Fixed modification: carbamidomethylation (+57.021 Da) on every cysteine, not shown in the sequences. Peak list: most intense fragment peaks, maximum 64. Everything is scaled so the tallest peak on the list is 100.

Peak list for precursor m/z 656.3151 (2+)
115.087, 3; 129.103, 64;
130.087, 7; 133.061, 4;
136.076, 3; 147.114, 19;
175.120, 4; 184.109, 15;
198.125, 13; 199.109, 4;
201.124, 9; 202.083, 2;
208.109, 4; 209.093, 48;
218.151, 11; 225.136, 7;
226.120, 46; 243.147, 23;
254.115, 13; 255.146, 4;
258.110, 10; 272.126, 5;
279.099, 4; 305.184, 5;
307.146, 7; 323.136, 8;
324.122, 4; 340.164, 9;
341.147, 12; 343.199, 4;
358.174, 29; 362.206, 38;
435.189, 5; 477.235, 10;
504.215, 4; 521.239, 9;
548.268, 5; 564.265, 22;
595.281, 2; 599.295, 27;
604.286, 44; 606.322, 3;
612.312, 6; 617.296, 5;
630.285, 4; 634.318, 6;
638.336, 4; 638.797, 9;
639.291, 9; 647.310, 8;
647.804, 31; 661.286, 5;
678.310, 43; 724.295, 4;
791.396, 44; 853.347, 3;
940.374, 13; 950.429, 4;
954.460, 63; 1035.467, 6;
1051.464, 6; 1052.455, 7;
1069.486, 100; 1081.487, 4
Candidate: NKDYLNSDGSAK
Certainty: confident
Alternative assignments: none in contention
Mods: none | Formula: C54H86N16O22 | Precursor error: +4.1 ppm | Intensity explained: 71% | Bond coverage: 11 of 11 | Peptide ends: one end was not made by the enzyme
Peak assignments: y_10 1069.49 | y_1-H2O 129.10 | y_9 954.46 | b_2-NH3 226.12 | y_8 791.40 | y_7 678.31 | y_4 362.21 | precursor-NH3 2+ 647.80 | b_3 358.17 | y_11 2+ 599.30 | b_2 243.15 | y_6 564.27 | y_1 147.11 | b_3-NH3 341.15 | y_2 218.15 | y_5 477.24 | y_2-NH3 201.12 | b_3-H2O 340.16 | b_4 521.24 | precursor-H2O 2+ 647.31 | y_1-NH3 130.09 | y_10-NH3 1052.46 | b_2-H2O 225.14 | b_5 634.32 | y_3 305.18 | y_7-NH3 661.29 | b_5-NH3 617.30 | internal DY 279.10 | b_8 950.43 | Y immonium 136.08 | a_5 606.32 | internal NS 202.08

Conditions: Instrument = Orbitrap Fusion ETD; fragmentation = HCD. The peptides are synthetic standards.